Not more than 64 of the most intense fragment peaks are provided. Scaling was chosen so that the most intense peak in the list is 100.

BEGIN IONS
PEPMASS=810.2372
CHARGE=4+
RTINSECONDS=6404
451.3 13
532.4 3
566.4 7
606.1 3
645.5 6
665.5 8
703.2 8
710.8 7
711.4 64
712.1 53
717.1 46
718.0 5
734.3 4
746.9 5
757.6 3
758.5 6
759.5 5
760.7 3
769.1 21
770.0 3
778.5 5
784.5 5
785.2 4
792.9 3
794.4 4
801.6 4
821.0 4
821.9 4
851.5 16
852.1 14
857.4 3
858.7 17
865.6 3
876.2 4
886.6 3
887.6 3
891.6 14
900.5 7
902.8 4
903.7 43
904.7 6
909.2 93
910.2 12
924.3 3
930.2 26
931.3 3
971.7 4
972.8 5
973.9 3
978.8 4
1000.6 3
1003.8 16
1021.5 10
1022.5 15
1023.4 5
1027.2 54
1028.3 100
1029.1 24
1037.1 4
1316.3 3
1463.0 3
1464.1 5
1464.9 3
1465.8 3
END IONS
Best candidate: [+304.2071]-NLLIQNK[+304.2071]PGDDPNK[+304.2071]IVDK[+304.2071]
Reliability: 99%
Formula: C120[13C]28H249N29[15N]8O41 | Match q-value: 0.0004 | Protein match: Nuclear pore complex protein Nup214 (NUP214, P35658) | Precursor neutral mass: 3236.920 Da
Annotation: 451.3 -> y1, 566.4 -> y2, 665.5 -> y3, 778.5 -> y4, 711.4 -> y7(2+), 769.1 -> y8(2+), 903.7 -> y11(2+), 532.4 -> b2, 645.5 -> b3, 758.5 -> b4, 886.6 -> b5, 1000.6 -> b6, 717.1 -> b7(2+), 851.5 -> b10(2+), 909.2 -> b11(2+), 891.6 -> b16(3+), 930.2 -> b17(3+), 858.7 -> b15(3+) or a5

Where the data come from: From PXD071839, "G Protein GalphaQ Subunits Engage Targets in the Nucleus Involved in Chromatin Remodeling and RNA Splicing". Taxonomy: Homo sapiens. The sample: strain: HEK293A; material: cells; extract: streptavidin pulldown of biotinylated proteins; multiplexed conditions: Galphaq(Q209L)-TurboID, Galphaq(wild type)-TurboID, TurboID-CaaX control. Enzyme used for proteolysis: trypsin. Instrument used: Orbitrap Fusion. Fragmentation used: CID. Fragments were measured at unit resolution, so match them within 0.5 m/z.